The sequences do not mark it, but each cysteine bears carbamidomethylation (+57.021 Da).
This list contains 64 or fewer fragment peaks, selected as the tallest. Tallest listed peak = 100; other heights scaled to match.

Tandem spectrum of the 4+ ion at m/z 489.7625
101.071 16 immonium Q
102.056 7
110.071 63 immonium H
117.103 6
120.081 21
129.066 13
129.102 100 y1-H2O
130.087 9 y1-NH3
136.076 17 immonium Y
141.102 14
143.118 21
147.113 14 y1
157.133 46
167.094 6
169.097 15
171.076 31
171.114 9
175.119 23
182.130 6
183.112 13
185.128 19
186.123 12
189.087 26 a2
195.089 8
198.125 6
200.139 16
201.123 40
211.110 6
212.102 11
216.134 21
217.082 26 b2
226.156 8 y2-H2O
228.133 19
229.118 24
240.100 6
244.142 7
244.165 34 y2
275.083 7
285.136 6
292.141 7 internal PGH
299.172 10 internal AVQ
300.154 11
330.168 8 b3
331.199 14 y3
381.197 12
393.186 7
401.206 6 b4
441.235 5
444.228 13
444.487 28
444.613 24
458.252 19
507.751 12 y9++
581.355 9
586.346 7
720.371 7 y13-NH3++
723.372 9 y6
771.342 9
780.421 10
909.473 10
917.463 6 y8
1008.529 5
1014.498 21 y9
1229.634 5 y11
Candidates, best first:
#1 TDLAVQVSKPGHTYQSPK (almost certain)
Elemental formula: C86H138N24O28; Calculated monoisotopic mass: 1955.0112 Da; Error: +4.9 ppm; Share of listed intensity explained: 41%; Backbone bonds with an ion: 10 of 17; Neutral mass: 1955.021 Da; Termini: one end was not made by the enzyme

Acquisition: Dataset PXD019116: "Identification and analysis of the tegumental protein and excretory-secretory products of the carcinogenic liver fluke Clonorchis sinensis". Species in the dataset: Rattus norvegicus and Clonorchis sinensis. Sample details: time: adult stage. The protease here was trypsin. The experiment used LTQ Orbitrap Elite as its mass spectrometer.